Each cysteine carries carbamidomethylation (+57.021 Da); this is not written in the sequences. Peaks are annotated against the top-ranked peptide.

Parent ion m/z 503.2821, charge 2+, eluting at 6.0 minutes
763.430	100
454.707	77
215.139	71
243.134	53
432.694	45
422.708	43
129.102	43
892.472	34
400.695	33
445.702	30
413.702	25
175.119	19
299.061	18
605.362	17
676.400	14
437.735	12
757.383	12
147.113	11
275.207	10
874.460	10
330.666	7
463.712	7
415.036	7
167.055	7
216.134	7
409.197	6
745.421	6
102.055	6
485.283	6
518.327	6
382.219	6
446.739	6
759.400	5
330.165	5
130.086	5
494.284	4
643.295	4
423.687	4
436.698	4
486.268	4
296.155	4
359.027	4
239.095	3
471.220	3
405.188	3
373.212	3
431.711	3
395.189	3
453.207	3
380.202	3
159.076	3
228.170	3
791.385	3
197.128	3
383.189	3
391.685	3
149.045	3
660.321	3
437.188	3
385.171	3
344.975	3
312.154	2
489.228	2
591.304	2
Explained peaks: 147.113 is y1 +K; 275.207 is y2 +K; 518.327 is y5 +GSV; 605.362 is y6 +S; 676.400 is y7 +A; 763.430 is y8 +S; 382.219 is y8²⁺; 892.472 is y9 +E; 446.739 is y9²⁺; 243.134 is b2 +IE; 330.165 is b3 +S; 129.102 is y1-H2O; 130.086 is y1-NH3; 745.421 is y8-H2O; 373.212 is y8-H2O²⁺; 874.460 is y9-H2O; 437.735 is y9-H2O²⁺; 312.154 is b3-H2O; 383.189 is b4-H2O; 215.139 is a2; 159.076 is int SA; 228.170 is int VK; 102.055 is E immonium
Putative IDs:
- IESASGSVKK, 0.99
Elemental formula: C42H76N12O16
Calculated mass: 1004.5502 Da
Mass error: -0.6 ppm
Matched intensity: 50%
Precursor neutral mass: 1004.550 Da
Residues the ladder does not order: G6-V8

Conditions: Origin (species): Marchantia polymorpha. Experimental condition: run type: fraction series; material: thallus with rhizoids; pooled conditions: Tak-1, Tak-2, Mpfer-1, Mpmri-1; extract: strong cation exchange fractionation; fraction: SCX fraction 7. Proteolysis was carried out with trypsin. MS2 spectra: HCD, acquired on Q Exactive Plus.